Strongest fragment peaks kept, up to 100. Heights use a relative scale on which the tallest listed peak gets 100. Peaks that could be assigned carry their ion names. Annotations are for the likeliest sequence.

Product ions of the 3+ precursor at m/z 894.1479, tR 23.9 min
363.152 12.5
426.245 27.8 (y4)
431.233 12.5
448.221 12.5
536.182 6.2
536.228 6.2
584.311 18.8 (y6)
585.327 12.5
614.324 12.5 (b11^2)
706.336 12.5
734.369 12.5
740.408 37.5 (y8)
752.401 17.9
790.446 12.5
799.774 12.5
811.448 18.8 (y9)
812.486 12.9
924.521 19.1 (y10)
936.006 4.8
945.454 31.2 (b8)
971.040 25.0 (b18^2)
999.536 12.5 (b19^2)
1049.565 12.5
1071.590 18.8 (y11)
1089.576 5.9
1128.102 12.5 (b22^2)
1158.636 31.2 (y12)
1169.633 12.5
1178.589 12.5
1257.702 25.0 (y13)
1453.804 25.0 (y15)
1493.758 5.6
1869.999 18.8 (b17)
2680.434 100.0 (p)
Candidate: [-17.0265]-QHNLTRPDGPKPVVSFIAGVSAPPGR
How sure: probable
Modifications: cyclisation to pyroglutamate on the N-terminus | Precursor error: -1.0 ppm | Share of listed intensity explained: 69% | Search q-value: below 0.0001 | Observed mass: 2679.422 Da

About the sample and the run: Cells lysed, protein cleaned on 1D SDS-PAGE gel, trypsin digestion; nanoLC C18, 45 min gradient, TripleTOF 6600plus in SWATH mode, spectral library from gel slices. Conditions of this sample: organism: Schwanniomyces etchellsii; strain: CECT 11406; material: yeast cells. enzyme=trypsin. Recorded on TripleTOF 6600+.